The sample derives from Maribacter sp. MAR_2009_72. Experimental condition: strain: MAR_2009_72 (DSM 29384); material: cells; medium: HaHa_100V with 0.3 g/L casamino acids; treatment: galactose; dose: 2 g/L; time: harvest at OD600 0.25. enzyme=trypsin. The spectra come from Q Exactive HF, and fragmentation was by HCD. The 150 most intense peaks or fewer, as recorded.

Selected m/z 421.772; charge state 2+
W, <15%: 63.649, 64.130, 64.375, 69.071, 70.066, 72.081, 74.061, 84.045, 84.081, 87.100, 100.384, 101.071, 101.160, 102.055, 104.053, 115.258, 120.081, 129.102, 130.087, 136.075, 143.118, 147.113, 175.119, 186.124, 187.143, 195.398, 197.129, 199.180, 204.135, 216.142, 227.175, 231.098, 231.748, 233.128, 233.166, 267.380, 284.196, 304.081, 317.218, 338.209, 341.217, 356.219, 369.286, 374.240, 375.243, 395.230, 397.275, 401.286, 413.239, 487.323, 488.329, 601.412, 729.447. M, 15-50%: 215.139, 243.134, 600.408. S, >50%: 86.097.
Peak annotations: 147.11: y1 +K, 204.14: y2 +G, 317.22: y3 +I, 374.24: y4 +G, 487.32: y5 +L, 600.41: y6 +I, 729.45: y7 +E, 243.13: b2 +IE, 356.22: b3 +I, 129.10: y1-H2O, 130.09: y1-NH3, 186.12: y2-H2O, 338.21: b3-H2O, 215.14: a2, 199.18: internal IL-CO, 227.18: internal IL, 284.20: internal ILG, 341.22: internal LGIG, 413.24: internal EILG, 84.05: E-H2O immonium, 84.08: K-NH3 immonium, 86.10: L/I immonium, 102.06: E immonium, 87.10: L/I immonium isotope, 216.14: a2 isotope, 375.24: y4 isotope, 488.33: y5 isotope, 601.41: y6 isotope
Match: IEILGIGK (prob. 0.99)
Formula: C39H71N9O11; Monoisotopic mass: 841.5273 Da; Explained intensity: 82%; Bond coverage: 7 of 7; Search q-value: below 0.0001; Residues whose order the peaks leave open: none